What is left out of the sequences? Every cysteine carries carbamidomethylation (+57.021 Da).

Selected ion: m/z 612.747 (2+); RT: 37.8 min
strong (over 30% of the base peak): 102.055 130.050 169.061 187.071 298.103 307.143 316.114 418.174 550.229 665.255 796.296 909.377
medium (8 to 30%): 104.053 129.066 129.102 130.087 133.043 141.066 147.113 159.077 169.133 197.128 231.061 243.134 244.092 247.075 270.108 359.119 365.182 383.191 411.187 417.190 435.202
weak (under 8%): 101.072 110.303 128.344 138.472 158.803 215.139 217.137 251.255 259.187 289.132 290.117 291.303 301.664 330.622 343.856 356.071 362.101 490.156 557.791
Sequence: EGELMDDQCK
Confidence: confident
Formula: C47H77N13O21S2 | Backbone bonds with an ion: 8 of 9 | Protein's organism: Brugia malayi | Measured neutral mass: 1223.479 Da | Residues whose order the peaks leave open: E1-G2
Annotated peaks:
m/z 665.255: y5+
m/z 796.296: y6+
m/z 102.055: a1+
m/z 307.143: y2+
m/z 169.061: b2-H2O+
m/z 298.103: b3-H2O+
m/z 909.377: y7+
m/z 187.071: b2+
m/z 316.114: b3+
m/z 550.229: y4+
m/z 418.174: y3-NH3+
m/z 411.187: b4-H2O+
m/z 147.113: y1+
m/z 129.102: y1-H2O+
m/z 104.053: imm. M
m/z 231.061: DD internal
m/z 133.043: imm. C(cam)
m/z 435.202: y3+
m/z 130.087: y1-NH3+
m/z 159.077: a2+
m/z 359.119: DDQ internal
m/z 417.190: y3-H2O+
m/z 244.092: DQ internal
m/z 247.075: MD internal
m/z 243.134: EL internal
m/z 362.101: MDD internal
m/z 289.132: y2-H2O+
m/z 101.072: imm. Q
m/z 290.117: y2-NH3+
m/z 215.139: EL-CO internal
m/z 490.156: MDDQ internal

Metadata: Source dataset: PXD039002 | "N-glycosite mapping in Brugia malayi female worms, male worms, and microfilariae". Taxon: Brugia malayi. Sample details: material: whole worms; time: adult male; treatment: PNGase F deglycosylation in 18O water; extract: total tryptic peptides (no enrichment). Cleavage enzyme: trypsin. Data were collected on Q Exactive.